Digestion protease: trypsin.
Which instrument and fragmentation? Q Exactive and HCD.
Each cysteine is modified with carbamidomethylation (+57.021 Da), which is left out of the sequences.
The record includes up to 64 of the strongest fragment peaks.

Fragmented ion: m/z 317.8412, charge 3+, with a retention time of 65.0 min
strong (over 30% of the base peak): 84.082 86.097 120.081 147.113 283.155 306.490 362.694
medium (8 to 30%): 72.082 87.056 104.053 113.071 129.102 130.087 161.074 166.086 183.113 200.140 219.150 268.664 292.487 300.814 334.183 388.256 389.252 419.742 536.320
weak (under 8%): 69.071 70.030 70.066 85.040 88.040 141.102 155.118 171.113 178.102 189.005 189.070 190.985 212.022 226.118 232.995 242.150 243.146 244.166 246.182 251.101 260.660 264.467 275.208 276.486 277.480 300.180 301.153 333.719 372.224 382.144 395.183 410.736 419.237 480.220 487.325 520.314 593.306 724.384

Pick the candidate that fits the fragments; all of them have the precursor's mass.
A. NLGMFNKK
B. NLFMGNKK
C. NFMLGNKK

A, i.e. NLGMFNKK.

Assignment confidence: very strong, 99%
Ions assigned: immonium K-NH3 (84.082); immonium L/I (86.097); a1 (87.056); immonium M (104.053); immonium F (120.081); y1-H2O (129.102); y1-NH3 (130.087); y1 (147.113); int GM-CO (161.074); int LG (171.113); int GM (189.070); a2 (200.140); int NK (243.146); y4++ (268.664); y2 (275.208); y5++ (334.183); y6++ (362.694); y3-NH3 (372.224); y3 (389.252); y7++ (419.237); y4 (536.320); y6 (724.384)